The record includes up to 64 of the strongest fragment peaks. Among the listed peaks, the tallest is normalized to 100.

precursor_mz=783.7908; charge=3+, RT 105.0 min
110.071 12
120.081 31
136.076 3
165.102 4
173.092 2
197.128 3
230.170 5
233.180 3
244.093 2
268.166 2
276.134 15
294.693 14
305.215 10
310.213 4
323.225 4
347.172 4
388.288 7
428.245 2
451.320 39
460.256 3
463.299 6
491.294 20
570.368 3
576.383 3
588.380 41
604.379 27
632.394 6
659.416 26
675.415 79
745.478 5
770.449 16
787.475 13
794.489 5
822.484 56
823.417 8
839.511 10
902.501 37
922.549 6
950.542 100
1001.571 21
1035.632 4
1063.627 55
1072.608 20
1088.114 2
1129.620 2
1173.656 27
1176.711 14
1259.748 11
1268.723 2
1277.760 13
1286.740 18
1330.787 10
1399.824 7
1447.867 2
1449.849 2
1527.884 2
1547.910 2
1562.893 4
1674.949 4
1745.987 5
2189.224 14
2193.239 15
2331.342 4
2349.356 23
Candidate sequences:
  [+304.2071]-WIAFQILTAVDQAHK[+304.2071] [near certain]
PTMs: a TMTpro tag on the N-terminus and a TMTpro tag on K15
Chemical formula: C98[13C]14H175N23[15N]4O27
Calculated mass: 2348.3502 Da
Intensity explained: 88%
Cleavages seen: 14 of 14
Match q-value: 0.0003
From protein: Phosphoinositide 3-kinase regulatory subunit 4 (Pik3r4, P0C0R5)
Residues: 127-141
Taxon: Rattus norvegicus
Order not shown by the fragments: none
Marked peaks:
950.542  b5
675.415  b3
822.484  b4
1063.627  b6
588.380  y2
451.320  y1
902.501  y5
120.081  imm F
604.379  b2
1173.656  y8
659.416  y3
2349.356  p
1001.571  y6
1072.608  y7
491.294  b1
1286.740  y9
770.449  y4-NH3
276.134  internal-FQ
294.693  y2 2+
1176.711  b7
1277.760  b8
787.475  y4
110.071  imm H
1259.748  b8-H2O
305.215  intact tag
1330.787  b9-H2O
1399.824  y10
463.299  a1
922.549  a5
794.489  a4
1745.987  y13
1562.893  b11
1674.949  y12
347.172  internal-AFQ
1035.632  a6
460.256  internal-IAFQ
570.368  y2-H2O
576.383  a2
1268.723  y9-H2O
1447.867  b10
1527.884  y11
173.092  internal-TA
244.093  internal-DQ

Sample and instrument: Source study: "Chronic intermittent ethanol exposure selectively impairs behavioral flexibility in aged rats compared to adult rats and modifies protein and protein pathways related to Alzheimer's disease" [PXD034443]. The sample under study is from Rattus norvegicus. Experimental condition: material: hippocampus; time: young adult (8 weeks old at start); tmt mix: ethanol gavage and water gavage rats; fraction: 4. Proteolysis: trypsin. The instrument in this experiment was Q Exactive HF.